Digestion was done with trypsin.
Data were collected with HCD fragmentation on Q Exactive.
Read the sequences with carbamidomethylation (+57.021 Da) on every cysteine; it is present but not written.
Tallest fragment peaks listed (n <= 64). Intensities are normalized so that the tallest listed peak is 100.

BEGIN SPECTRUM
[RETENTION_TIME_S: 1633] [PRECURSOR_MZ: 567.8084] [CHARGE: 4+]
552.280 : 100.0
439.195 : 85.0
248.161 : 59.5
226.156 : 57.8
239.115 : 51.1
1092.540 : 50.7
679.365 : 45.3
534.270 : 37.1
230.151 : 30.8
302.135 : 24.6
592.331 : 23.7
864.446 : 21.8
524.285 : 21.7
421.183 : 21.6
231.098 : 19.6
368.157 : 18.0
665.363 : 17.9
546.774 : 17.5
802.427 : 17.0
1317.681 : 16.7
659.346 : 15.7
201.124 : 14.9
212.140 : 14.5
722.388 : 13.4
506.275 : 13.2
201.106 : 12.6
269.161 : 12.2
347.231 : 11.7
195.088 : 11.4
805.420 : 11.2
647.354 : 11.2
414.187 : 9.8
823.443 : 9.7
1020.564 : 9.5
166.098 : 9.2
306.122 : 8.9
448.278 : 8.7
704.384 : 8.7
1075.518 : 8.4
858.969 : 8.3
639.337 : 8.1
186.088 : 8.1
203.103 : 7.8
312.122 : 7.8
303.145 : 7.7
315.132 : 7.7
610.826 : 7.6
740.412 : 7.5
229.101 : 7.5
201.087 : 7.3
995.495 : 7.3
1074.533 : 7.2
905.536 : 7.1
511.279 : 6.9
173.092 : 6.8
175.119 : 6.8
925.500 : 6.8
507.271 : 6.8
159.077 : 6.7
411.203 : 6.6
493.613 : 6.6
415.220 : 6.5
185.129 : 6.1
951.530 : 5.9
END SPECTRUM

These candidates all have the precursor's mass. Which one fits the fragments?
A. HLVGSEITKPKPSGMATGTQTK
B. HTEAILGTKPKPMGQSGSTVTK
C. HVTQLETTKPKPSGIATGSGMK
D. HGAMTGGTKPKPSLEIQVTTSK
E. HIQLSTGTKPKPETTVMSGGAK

B = HTEAILGTKPKPMGQSGSTVTK. Matched b and y ion counts: 2 for A, 21 for B, 0 for C, 1 for D and 3 for E.

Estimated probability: 0.99
Fragment ions:
int GT	159.077
int EA-28	173.092
int AI	185.129
int GQ	186.088
int EA	201.087
int PM-28	201.106
int TV	201.124
int TE-28	203.103
int KP	226.156
int PM	229.101
y2-18	230.151
int TE	231.098
b2	239.115
y2	248.161
int TEA	302.135
y3	347.231
b3	368.157
a4	411.203
int TEAI	415.220
b4-18	421.183
b4	439.195
y4	448.278
a5	524.285
b5-18	534.270
y11^2+	546.774
b5	552.280
y6	592.331
y12^2+	610.826
b6-18	647.354
y13^2+	659.346
b6	665.363
y7	679.365
b7	722.388
y16^2+	802.427
b8-18	805.420
y17^2+	858.969
y9	864.446
b9	951.530
y10	995.495
y11-18	1074.533
y11-17	1075.518
y11	1092.540
y13	1317.681